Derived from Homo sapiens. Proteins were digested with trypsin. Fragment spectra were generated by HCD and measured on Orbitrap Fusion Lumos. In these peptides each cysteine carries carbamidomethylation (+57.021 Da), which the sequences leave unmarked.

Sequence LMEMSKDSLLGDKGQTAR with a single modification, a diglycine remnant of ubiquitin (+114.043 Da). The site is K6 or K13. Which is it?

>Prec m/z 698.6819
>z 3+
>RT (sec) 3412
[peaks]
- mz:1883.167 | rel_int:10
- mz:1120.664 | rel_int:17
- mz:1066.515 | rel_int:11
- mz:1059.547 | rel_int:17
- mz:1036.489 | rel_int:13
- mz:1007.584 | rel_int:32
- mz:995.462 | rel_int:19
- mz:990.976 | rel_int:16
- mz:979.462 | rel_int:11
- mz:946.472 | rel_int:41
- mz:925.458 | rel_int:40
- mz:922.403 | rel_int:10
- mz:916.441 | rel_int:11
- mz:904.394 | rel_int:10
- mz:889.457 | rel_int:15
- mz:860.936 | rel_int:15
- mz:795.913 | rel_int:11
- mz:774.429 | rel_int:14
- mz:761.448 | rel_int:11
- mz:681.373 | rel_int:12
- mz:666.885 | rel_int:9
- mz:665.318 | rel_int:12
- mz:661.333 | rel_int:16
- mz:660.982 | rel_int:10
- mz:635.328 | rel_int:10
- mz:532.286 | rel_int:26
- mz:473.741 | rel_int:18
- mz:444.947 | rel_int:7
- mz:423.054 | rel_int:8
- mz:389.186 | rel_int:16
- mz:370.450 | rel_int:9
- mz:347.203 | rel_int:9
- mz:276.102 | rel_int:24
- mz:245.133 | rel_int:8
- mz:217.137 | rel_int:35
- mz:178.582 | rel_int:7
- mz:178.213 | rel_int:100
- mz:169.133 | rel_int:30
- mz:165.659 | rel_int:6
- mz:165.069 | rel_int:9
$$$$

K13 is the site: LMEMSKDSLLGDK[GG]GQTAR. On the basis of y8^2+ at 473.741, y8 at 946.472 and y9 at 1059.547, the site that fits is K13, not K6.

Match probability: 0.99
Interpreted peaks:
217.137: a2
245.133: b2
347.203: y3
473.741: y8^2+
532.286: y5
774.429: y6
860.936: y15^2+
889.457: y7
904.394: b8-H2O
916.441: b16-NH3^2+
922.403: b8
925.458: y16^2+
946.472: y8
990.976: y17^2+
1059.547: y9